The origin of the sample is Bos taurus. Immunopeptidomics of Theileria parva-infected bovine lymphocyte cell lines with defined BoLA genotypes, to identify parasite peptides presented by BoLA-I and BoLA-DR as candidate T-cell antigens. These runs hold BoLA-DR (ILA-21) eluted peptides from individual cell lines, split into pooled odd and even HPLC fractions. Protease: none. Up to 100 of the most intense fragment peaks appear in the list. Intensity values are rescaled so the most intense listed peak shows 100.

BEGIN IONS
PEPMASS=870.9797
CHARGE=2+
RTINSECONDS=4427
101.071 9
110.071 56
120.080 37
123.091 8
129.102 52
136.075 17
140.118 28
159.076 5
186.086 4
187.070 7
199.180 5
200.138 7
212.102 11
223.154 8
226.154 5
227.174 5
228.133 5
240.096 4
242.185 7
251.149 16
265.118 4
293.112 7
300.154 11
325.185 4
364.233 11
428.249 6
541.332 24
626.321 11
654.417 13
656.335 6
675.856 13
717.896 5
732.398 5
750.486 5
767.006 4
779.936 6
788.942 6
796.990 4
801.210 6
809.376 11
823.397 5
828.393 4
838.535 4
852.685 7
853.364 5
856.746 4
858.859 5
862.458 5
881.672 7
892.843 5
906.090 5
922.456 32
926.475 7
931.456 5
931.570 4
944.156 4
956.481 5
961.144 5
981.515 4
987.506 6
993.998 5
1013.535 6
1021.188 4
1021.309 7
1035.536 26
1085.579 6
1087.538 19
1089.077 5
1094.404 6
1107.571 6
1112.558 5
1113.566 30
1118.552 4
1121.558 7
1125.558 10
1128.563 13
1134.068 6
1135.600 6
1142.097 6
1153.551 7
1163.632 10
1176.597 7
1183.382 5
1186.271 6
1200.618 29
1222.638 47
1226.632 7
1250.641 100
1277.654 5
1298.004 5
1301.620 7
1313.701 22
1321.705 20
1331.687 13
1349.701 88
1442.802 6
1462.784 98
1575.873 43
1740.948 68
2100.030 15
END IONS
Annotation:
- 1087.538: y9+
- 1200.618: y10+
- 1313.701: y11+
- 187.070: b2+
- 300.154: b3+
- 428.249: b4+
- 541.332: b5+
- 654.417: b6+
- 1113.566: b10+
- 1250.641: b11+
- 1349.701: b12+
- 1462.784: b13+
- 1575.873: b14+
- 981.515: b9-NH3+
- 1331.687: b12-H2O+
- 159.076: a2+
- 1085.579: a10+
- 1222.638: a11+
- 1321.705: a12+
- 862.458: precursor-NH3++
- 1740.948: precursor+
- 199.180: int(II-CO)
- 227.174: int(II)
- 242.185: int(LK)
- 110.071: H immonium
- 120.080: F immonium
Possible identities:
- DALKIITENDHVLLF 99%
Modifications: none | Chemical formula: C80H129N19O24 | Mass error: -0.5 ppm | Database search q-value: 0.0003 | From protein: Sortilin-related receptor (SORL1, A0AAA9TD06) | Protein's organism: Bos taurus | Precursor neutral mass: 1739.945 Da